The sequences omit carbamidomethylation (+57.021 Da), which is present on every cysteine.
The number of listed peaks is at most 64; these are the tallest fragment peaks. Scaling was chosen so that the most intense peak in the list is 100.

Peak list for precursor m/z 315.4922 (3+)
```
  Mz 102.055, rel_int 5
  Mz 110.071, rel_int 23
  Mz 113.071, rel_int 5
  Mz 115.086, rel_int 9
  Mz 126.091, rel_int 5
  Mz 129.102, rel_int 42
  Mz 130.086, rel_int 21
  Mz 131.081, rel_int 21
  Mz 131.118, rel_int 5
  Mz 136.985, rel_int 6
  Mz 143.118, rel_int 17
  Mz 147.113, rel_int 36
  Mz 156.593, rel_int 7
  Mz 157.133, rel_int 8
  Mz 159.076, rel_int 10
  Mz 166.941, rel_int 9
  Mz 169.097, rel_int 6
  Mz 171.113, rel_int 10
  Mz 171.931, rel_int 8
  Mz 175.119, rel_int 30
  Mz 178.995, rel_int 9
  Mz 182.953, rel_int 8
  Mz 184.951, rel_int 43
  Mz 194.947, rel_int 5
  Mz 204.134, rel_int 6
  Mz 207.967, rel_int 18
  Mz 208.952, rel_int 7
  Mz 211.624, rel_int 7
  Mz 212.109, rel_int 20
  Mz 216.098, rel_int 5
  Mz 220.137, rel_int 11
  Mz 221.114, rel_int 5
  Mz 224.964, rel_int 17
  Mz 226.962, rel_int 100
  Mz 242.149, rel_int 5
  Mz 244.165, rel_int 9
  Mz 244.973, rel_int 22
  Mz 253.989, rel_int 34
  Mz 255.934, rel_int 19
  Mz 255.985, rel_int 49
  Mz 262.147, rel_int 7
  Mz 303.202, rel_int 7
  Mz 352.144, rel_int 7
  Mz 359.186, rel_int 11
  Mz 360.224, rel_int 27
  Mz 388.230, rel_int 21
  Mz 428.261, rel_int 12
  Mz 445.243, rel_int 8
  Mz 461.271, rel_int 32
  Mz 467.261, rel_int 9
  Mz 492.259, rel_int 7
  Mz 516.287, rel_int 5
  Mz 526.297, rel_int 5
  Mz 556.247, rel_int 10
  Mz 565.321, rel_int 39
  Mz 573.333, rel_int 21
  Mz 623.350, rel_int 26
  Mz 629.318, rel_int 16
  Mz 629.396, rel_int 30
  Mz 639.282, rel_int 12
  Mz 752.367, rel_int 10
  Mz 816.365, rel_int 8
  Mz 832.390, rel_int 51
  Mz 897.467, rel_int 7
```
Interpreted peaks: y1 = 175.119; y2^2 = 156.593; y3^2 = 221.114; y4 = 556.247; y5^2 = 352.144; y6 = 816.365; y3-18^2 = 212.109; y5-64 = 639.282; y6-64 = 752.367; imm. E = 102.055; imm. H = 110.071
Putative peptide: KLM[Oxidation]DEHR [probable, 90%]
Intensity explained: 13% | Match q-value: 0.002 | Stretches of unproven order: none

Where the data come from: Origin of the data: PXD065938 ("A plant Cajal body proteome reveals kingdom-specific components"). Origin (species): Nicotiana benthamiana. Recorded for this sample: material: leaf nuclear fractions and isolated Cajal bodies; extract: fluorescence-activated sorted nuclei and particles, crosslink reversed; method: label-free, Orbitrap Exploris 480, top20 HCD; pooled peak list. The enzyme used for digestion was trypsin. Processing: isotope clusters collapsed and converted to charge 1; other peaks left as measured.